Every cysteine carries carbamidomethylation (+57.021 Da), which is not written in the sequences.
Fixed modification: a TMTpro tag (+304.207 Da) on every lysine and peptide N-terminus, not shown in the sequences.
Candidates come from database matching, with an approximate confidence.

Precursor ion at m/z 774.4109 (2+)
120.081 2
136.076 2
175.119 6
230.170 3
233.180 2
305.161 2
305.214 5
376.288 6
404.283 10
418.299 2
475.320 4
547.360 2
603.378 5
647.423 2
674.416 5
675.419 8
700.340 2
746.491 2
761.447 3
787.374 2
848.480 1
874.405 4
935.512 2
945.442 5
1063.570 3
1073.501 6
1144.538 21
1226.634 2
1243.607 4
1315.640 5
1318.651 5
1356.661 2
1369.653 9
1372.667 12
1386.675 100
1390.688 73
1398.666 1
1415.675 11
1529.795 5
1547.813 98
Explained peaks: 120.081 Imm-F; 136.076 Imm-Y; 175.119 y1; 305.161 y2-NH3; 305.214 intact tag; 376.288 a1; 404.283 b1; 475.320 b2; 603.378 b3; 674.416 b4; 700.340 y5; 761.447 b5; 787.374 y6; 848.480 b6; 874.405 y7; 935.512 b7; 945.442 y8; 1063.570 b8; 1073.501 y9; 1144.538 y10; 1226.634 b9; 1547.813 prec
Candidates:
#1 VAQASSSQYFR (confident)
Modifications: only the fixed ones | Elemental formula: C62[13C]7H107N17[15N]2O21 | Error: +0.5 ppm | Measured neutral mass: 1546.807 Da | Order not fixed by the main ion series: none

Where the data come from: Derived from Rattus norvegicus. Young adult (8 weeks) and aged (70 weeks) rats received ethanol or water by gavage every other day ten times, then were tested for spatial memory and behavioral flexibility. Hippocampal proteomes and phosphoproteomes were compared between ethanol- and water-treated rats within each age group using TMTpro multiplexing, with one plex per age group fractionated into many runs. Conditions of this sample: material: hippocampus; time: aged (70 weeks old at start); tmt mix: ethanol gavage and water gavage rats; fraction: 4. Digest: trypsin. Note that the instrument was Q Exactive HF.